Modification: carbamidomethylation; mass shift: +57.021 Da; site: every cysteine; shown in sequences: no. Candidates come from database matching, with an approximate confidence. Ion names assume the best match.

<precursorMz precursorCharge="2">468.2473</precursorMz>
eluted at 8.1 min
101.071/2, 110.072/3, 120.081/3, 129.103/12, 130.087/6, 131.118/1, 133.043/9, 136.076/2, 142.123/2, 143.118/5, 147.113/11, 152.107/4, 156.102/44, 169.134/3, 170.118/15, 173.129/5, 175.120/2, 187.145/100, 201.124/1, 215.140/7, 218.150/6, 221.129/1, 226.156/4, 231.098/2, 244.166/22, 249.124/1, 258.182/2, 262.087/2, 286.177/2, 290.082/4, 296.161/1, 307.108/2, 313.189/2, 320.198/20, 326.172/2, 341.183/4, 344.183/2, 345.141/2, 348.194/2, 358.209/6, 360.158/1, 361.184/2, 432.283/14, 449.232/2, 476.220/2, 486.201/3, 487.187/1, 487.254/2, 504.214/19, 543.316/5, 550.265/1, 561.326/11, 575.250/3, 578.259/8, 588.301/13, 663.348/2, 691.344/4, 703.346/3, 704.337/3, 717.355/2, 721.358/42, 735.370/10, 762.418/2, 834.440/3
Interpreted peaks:
m/z 147.113: y1 +K
m/z 218.150: y2 +A
m/z 432.283: y3 +K(hib)
m/z 561.326: y4 +E
m/z 721.358: y5 +C
m/z 361.184: y5 2+
m/z 834.440: y6 +L
m/z 215.140: b2 +TL
m/z 504.214: b4 +CE
m/z 129.103: y1-H2O
m/z 130.087: y1-NH3
m/z 201.124: y2-NH3
m/z 543.316: y4-H2O
m/z 703.346: y5-H2O
m/z 704.337: y5-NH3
m/z 486.201: b4-H2O
m/z 187.145: a2
m/z 476.220: a4
m/z 258.182: K(hib)A-CO internal
m/z 262.087: CE-CO internal
m/z 286.177: K(hib)A internal
m/z 290.082: CE internal
m/z 326.172: EK(hib)-H2O internal
m/z 344.183: EK(hib) internal
m/z 575.250: CEK(hib)A internal
m/z 133.043: immonium C(cam)
Suggested sequence: TLCEK(hib)AK (prob. 90%)
Formula: C39H70N10O14S; Calculated monoisotopic mass: 934.4794 Da; Error: +0.7 ppm; Matched intensity: 57%; Cleavages seen: 6 of 6; Protein: Serine/threonine-protein phosphatase 2A catalytic subunit beta isoform (Ppp2cb, P62715); Organism: Mus musculus

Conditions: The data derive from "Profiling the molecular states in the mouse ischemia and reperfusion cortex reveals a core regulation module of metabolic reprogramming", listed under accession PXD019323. Species sampled: Mus musculus. The digesting enzyme was trypsin. Acquisition details: instrument Q Exactive Plus, fragmentation HCD.